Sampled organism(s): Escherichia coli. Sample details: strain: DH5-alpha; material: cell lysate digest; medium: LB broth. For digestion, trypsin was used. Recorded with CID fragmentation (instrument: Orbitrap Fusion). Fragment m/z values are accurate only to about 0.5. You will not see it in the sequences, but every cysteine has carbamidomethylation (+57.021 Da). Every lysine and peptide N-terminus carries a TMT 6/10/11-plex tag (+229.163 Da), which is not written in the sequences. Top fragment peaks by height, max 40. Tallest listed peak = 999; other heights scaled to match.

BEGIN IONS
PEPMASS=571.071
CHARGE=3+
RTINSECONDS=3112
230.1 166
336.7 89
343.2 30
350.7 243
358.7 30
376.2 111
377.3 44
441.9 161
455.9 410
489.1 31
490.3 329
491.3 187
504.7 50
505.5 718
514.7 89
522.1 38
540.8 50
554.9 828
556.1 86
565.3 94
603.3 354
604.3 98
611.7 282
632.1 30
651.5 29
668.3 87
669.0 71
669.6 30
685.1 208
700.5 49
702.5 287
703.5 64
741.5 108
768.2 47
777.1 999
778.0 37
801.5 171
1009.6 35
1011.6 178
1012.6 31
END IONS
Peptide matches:
* LKPIVVINK: 0.99
Modified residues: only the fixed ones | Chemical formula: C73[13C]12H150N15[15N]3O17 | Monoisotopic mass: 1710.1740 Da | Cleavages seen: 7 of 8 | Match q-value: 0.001 | Protein: Large ribosomal subunit assembly factor BipA (bipA, P0A3B3) | Protein positions: 121-129 | Species: Escherichia coli | Precursor neutral mass: 1710.191 Da | Cleavage: one end was not made by the enzyme
Peak labels:
ion	m/z
y(1)	376.2
y(2)	490.3
y(3)	603.3
y(4)	702.5
y(5)	801.5
y(7)	1011.6
y(8)++	685.1
b(1)	343.2
b(2)	700.5
b(2)++	350.7
b(4)++	455.9
b(5)	1009.6
b(5)++	505.5
b(6)++	554.9
b(7)++	611.7
b(8)++	668.3
p-H2O+++	565.3
y(3) isotope	604.3
y(4) isotope	703.5
y(7) isotope	1012.6